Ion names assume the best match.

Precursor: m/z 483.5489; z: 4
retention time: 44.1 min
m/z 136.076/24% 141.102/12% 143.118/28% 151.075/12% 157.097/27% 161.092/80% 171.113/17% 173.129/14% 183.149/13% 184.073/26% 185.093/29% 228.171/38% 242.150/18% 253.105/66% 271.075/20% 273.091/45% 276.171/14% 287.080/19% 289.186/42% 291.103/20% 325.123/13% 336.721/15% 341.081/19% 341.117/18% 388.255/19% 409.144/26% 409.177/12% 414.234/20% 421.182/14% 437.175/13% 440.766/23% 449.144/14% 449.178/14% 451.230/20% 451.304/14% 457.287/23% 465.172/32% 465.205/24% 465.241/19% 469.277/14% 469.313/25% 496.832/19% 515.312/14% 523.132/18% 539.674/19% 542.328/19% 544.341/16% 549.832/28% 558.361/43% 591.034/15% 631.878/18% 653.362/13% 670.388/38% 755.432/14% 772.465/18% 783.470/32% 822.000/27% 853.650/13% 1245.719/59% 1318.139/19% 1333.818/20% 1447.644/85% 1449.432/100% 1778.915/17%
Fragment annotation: y2 (161.09), y3 (289.19), b5^2+ (336.72), y4 (388.26), b7^2+ (457.29), b13^3+ (515.31), b4 (544.34), b9^2+ (549.83), y6 (558.36), b15^3+ (591.03), b13^2+ (772.47), b14^2+ (822.00), b10 (1245.72)
ID: RKKMKLQGQFKGLVKAA (confidence 0.99)
Molecular formula: C87H155N27O20S; Explained intensity: 25%; Bonds covered: 9 of 16; Organism: Homo sapiens; Precursor neutral mass: 1930.166 Da
Probable co-eluting peptide: SPIQKPQGL (2+, m/z 484.28): b2 (185.09), y4 (414.23), y5 (542.33), y6 (670.39), y7 (783.47)

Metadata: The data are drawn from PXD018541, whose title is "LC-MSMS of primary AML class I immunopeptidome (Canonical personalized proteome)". This one is from Homo sapiens. Which protease was used? None; the peptides were measured undigested. Recorded on Q Exactive HF.